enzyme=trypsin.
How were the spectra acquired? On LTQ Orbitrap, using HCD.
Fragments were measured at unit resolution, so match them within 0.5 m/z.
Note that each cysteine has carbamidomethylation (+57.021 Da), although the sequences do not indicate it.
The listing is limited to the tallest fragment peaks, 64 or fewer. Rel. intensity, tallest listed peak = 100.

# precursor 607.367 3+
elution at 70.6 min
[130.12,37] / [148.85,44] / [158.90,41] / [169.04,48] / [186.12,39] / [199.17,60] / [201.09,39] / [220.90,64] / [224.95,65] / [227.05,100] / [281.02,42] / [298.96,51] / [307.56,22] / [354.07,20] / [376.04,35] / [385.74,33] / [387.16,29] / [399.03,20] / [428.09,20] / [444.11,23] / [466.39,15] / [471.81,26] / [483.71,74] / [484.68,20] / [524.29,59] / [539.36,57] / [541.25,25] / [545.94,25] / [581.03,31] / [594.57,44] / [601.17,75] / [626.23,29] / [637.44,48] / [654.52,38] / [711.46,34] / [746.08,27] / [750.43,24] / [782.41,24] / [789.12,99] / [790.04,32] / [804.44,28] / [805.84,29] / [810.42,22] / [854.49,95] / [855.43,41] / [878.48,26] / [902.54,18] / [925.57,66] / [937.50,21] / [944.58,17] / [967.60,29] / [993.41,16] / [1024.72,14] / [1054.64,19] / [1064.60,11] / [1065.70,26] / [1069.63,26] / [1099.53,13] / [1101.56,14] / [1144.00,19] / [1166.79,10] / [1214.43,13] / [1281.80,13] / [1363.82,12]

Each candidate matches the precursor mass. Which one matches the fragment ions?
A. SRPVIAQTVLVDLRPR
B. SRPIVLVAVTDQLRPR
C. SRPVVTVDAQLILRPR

SRPVVTVDAQLILRPR, option C. Tally of matched b and y ions: 7 for A, 3 for B and 11 for C.

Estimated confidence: secure
Annotated peaks: 220.90 b4^2+, 483.71 y8^2+, 539.36 b5, 541.25 y4 or y9^2+, 654.52 y5, 789.12 y14^2+, 854.49 b8, 855.43 b8 isotope, 925.57 b9, 1166.79 b11, 1281.80 y11, 1363.82 y12-17